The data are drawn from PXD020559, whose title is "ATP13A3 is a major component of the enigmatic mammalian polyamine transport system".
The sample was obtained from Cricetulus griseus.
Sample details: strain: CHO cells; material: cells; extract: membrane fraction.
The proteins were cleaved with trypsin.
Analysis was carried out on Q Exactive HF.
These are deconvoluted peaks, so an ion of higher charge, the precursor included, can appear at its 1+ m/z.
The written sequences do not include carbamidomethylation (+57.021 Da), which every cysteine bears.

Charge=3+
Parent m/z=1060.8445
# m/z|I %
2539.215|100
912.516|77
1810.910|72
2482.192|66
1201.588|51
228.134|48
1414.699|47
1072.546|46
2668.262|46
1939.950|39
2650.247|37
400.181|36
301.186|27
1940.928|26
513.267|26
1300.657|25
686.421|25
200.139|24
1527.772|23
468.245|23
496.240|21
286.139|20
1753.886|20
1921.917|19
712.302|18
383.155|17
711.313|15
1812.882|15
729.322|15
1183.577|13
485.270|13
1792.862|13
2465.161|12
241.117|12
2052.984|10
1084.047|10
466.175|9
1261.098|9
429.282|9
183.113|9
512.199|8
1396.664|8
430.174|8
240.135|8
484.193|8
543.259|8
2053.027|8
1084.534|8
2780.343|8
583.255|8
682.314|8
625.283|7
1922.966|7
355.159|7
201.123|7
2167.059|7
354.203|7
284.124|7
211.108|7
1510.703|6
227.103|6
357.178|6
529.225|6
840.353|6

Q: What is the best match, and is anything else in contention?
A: GDINIEGPSMNIEGPELNVECPEGSLKGPK
Estimated confidence: almost certain
Next best: n/a

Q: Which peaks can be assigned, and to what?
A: 301.186 = y3, 429.282 = y4, 686.421 = y7, 912.516 = y9, 1072.546 = y10, 1201.588 = y11, 1300.657 = y12, 1414.699 = y13, 1527.772 = y14, 1753.886 = y16, 1810.910 = y17, 1939.950 = y18, 2053.027 = y19, 2167.059 = y20, 1084.047 = y20²⁺, 2482.192 = y23, 2539.215 = y24, 2668.262 = y25, 286.139 = b3, 400.181 = b4, 513.267 = b5, 1183.577 = y11-H2O, 1921.917 = y18-H2O, 2465.161 = y23-NH3, 1261.098 = y24-H2O²⁺, 2650.247 = y25-H2O, 383.155 = b4-NH3, 496.240 = b5-NH3, 625.283 = b6-NH3, 485.270 = a5, 183.113 = int. SL-H2O, 200.139 = int. IN-CO, 201.123 = int. SL, 227.103 = int. PE, 228.134 = int. IN, 284.124 = int. EGP, 357.178 = int. NIE, 430.174 = int. PSMN, 543.259 = int. PSMNI

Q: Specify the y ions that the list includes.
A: y3, y4, y7, y9, y10, y11, y12, y13, y14, y16, y17, y18, y19, y20, y23, y24 and y25.

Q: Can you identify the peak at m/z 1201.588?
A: At m/z 1201.588: y11, corresponding to the last 11 residues (ECPEGSLKGPK), charge 1+.

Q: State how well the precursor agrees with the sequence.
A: The mass error is +0.1 ppm, as the calculated m/z is 1060.8444.